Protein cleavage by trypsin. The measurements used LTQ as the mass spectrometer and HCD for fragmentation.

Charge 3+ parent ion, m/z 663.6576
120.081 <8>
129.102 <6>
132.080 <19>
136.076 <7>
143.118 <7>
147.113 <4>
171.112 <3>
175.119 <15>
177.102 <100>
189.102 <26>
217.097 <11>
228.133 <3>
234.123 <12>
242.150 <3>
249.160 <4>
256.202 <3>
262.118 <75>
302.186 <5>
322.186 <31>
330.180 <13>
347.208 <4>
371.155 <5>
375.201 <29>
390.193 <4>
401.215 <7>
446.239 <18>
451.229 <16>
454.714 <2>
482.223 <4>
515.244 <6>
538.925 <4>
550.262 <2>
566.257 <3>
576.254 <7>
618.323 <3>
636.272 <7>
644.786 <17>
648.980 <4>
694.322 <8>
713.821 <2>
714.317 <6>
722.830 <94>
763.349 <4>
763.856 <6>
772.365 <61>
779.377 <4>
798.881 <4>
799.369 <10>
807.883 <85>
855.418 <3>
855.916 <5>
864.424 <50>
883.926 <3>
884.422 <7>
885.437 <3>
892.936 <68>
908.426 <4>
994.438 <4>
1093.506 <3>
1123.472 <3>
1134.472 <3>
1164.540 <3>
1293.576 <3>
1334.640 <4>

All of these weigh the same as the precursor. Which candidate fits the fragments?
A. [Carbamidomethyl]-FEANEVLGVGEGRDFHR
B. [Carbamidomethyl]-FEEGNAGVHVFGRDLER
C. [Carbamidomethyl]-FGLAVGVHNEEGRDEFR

Select C ([Carbamidomethyl]-FGLAVGVHNEEGRDEFR).

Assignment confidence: highly likely, 90%
Labelled peaks:
177.102	a1
722.830	y12++
807.883	y14++
262.118	b2
892.936	y16++
772.365	y13++
864.424	y15++
322.186	y2
375.201	b3
446.239	b4
644.786	y10++
451.229	y3
175.119	y1
234.123	a2
799.369	y14-NH3++
120.081	immonium F
694.322	y11++
884.422	y16-NH3++
576.254	y9++
636.272	y10-NH3++
143.118	int GL-CO
763.856	y13-NH3++
714.317	y12-NH3++
855.916	y15-NH3++
347.208	a3
390.193	y6++
908.426	y7
779.377	y6
538.925	y14+++
798.881	y14-H2O++
171.112	int GL
1134.472	y9-NH3
242.150	int GLA
855.418	y15-H2O++
883.926	y16-H2O++
228.133	int AVG
566.257	y4
454.714	y7++
713.821	y12-H2O++